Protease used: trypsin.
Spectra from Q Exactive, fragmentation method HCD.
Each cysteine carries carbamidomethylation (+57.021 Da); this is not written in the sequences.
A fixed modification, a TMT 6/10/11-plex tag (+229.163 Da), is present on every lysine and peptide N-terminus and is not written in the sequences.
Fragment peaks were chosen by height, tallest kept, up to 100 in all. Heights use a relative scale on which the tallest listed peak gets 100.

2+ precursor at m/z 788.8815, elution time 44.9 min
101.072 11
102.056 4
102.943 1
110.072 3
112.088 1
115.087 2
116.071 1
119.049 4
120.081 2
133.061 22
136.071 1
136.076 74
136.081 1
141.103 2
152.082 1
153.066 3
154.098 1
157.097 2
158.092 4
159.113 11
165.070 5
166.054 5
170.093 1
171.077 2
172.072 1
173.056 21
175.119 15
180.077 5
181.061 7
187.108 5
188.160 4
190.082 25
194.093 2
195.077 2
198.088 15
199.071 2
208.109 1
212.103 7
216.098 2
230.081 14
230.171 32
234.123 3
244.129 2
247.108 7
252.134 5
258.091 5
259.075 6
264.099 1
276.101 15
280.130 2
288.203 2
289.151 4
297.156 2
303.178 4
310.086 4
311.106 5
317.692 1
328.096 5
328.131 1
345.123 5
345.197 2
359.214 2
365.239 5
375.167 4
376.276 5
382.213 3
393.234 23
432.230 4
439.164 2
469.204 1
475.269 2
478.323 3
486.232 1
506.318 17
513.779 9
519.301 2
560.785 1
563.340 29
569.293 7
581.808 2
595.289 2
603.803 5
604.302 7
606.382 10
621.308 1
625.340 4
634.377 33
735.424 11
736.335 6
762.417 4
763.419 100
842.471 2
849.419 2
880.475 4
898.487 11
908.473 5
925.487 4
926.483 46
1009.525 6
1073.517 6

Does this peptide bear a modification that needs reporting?
Yes. What should be reported: oxidation on M7.

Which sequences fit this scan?
1. YLGAEYM(+15.99)QSVGN | 0.99

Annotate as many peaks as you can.
y1 (133.06), y2 (190.08), y3 (289.15), b1 (393.23), b2 (506.32), b3 (563.34), b4 (634.38), b5 (763.42), b6 (926.48), b7 (1073.52), y2-H2O (172.07), y2-NH3 (173.06), y5-H2O (486.23), b6-H2O (908.47), b7-CH4SO (1009.53), a1 (365.24), a2 (478.32), a4 (606.38), a5 (735.42), a6 (898.49), VG internal (157.10), SV-CO internal (159.11), SV internal (187.11), QS-H2O internal (198.09), QS internal (216.10), SVG internal (244.13), M(+15.99)Q internal (276.10), YM(+15.99) internal (311.11), YM(+15.99)Q internal (439.16), imm(Q) (101.07), imm(E) (102.06), imm(Y) (136.08), cleaved tag (230.17)

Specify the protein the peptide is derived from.
Serotransferrin (Tf, Q921I1), residues 668 to 679.

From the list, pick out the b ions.
b1, b2, b3, b4, b5, b6 and b7.

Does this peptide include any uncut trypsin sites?
The peptide contains none.